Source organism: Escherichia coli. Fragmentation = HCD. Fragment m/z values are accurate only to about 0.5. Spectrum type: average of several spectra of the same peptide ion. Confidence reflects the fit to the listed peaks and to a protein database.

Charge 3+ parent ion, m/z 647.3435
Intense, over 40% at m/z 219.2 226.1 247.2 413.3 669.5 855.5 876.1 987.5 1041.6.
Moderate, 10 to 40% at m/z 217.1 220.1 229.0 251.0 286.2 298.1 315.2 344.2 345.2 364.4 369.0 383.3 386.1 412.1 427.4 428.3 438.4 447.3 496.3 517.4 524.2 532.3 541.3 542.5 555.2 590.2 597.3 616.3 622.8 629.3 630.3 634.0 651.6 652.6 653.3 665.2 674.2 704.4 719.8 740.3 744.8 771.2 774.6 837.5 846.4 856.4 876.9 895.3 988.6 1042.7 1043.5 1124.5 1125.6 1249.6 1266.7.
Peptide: FVIAENPQWWQQFL[Label:13C(6)]K, 99%
Modified residues: a heavy SILAC label on L14
Formula: C89[13C]6H132N22O22
Monoisotopic mass: 1939.0088 Da
Explained intensity: 34%
Source protein: Guanosine-inosine kinase (gsk, P0AEW6)
Residues the ladder does not order: F1-V2, I3-N6, F13-K15
Explained peaks:
  219.2 a2
  247.2 b2
  1041.6 y7
  855.5 y6
  669.5 y5
  413.3 y3
  428.3 y6^2+
  634.0 y9^2+
  1042.7 y7 isotope
  856.4 y6 isotope
  1266.7 y9
  541.3 y4
  386.1 b7^2+